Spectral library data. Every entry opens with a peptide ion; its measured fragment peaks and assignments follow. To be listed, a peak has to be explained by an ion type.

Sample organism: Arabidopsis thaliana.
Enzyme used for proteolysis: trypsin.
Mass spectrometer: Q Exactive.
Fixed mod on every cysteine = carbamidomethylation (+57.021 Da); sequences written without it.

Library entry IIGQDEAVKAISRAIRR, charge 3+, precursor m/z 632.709
535.847:2 = y9++
557.320:15 = y15+++
585.383:2 = y10++
595.012:11 = y16+++
611.895:2 = y11-H2O++
620.899:5 = y11++
626.706:2 = prec-H2O+++
676.411:3 = y12-H2O++
685.424:10 = y12++
733.926:4 = y13-H2O++
742.936:18 = y13++
797.951:3 = y14-H2O++
806.961:4 = y14++
826.464:30 = y15-H2O++
835.473:100 = y15++
861.502:3 = b16++
883.012:4 = y16-H2O++
892.017:13 = y16++
Estimated confidence: 0.99